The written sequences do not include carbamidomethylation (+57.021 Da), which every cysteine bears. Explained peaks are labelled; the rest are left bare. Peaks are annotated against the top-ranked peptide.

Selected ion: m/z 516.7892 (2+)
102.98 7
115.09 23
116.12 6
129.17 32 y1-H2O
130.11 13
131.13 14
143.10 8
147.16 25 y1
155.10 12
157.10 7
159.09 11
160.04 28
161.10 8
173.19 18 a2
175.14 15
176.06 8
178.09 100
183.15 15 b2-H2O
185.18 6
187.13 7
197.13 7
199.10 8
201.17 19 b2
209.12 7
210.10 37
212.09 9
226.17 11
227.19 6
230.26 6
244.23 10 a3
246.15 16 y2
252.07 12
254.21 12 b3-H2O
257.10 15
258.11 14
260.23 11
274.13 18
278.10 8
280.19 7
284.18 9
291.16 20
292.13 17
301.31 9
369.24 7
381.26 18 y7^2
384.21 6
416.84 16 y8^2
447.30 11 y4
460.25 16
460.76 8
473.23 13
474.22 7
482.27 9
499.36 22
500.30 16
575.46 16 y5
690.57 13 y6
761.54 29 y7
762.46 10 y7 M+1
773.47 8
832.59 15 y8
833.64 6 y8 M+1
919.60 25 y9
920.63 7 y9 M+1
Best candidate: LSAADKSNVK
How sure: 0.99
Modifications: none | Calculated mass: 1031.5611 Da | Matched intensity: 34% | Observed mass: 1031.564 Da

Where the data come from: Digestion protease: trypsin. Ions fragmented via HCD. Fragment tolerance: 0.5 m/z.